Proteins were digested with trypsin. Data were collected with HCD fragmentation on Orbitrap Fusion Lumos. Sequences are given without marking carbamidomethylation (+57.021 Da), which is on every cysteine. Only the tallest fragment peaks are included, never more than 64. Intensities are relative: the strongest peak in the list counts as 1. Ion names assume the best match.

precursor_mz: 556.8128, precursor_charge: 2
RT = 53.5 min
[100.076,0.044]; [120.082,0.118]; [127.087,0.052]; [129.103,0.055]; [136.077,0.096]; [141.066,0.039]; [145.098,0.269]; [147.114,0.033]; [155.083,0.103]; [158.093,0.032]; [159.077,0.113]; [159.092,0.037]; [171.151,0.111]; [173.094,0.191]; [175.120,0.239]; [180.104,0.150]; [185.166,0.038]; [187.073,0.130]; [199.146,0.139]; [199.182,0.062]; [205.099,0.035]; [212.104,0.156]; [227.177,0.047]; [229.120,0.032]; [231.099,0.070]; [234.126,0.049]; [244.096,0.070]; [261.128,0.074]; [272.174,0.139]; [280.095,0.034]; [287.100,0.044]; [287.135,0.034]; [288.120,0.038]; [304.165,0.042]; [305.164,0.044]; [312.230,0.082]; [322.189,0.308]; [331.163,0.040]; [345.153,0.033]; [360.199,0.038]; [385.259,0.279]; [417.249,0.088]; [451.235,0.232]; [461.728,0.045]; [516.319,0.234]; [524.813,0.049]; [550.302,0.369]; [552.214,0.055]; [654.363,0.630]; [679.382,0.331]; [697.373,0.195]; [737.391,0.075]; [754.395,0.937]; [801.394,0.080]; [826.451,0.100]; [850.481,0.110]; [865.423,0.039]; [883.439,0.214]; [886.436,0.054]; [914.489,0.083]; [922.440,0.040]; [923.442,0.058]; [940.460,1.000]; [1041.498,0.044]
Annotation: 175.120 y1, 385.259 y3, 654.363 y6, 801.394 y7, 914.489 y8, 199.146 b2, 312.230 b3, 158.093 y1-NH3, 850.481 y8-CH4SO, 171.151 a2, 524.813 parent-CH4SO(2+)
Match: VVLM[Oxidation]PGDPLR [confident]
Mods: oxidation on M4
Molecular formula: C49H85N13O14S
Cleavages seen: 5 of 9
Probable co-eluting peptide: ATGEGFVEFR, charge 2, m/z 556.78; its peaks: 173.094 b2, 322.189 y2, 451.235 y3, 550.302 y4, 697.373 y5, 754.395 y6, 883.439 y7, 940.460 y8